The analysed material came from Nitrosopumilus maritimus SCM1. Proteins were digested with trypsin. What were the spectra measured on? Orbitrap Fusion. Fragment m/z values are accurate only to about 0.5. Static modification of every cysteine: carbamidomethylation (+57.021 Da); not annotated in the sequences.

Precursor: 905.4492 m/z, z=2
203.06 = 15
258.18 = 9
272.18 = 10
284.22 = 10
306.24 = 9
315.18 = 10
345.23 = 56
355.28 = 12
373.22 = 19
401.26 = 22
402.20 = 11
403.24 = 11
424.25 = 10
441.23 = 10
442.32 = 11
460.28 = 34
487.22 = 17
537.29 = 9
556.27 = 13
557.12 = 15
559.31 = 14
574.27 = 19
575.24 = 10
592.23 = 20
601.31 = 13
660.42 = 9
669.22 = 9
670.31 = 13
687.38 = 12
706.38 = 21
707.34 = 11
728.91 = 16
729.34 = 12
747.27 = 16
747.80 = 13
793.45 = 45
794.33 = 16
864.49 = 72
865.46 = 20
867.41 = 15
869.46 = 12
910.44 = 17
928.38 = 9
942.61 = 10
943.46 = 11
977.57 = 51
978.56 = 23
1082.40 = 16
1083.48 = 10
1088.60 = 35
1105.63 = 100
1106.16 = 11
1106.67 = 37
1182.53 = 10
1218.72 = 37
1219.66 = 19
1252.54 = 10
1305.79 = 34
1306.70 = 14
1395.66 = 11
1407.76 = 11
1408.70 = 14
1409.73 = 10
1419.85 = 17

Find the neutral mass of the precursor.
Using (m/z − 1.00728) × 2, the mass is 1808.884 Da.

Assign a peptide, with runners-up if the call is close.
DSSTNSIQIASFVDPTK 99%

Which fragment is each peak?
  203.06 b2
  272.18 b3-H2O
  345.23 y3
  373.22 b4-H2O
  442.32 y4-H2O
  460.28 y4
  487.22 b5-H2O
  559.31 y5
  574.27 b6-H2O
  592.23 b6
  687.38 b7-H2O
  706.38 y6
  707.34 y6 iso1
  793.45 y7
  794.33 y7 iso1
  864.49 y8
  865.46 y8 iso1
  928.38 b9-H2O
  977.57 y9
  978.56 y9 iso1
  1088.60 y10-NH3
  1105.63 y10
  1218.72 y11
  1219.66 y11 iso1
  1305.79 y12
  1306.70 y12 iso1
  1419.85 y13

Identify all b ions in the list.
b2 and b6.

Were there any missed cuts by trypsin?
No missed sites.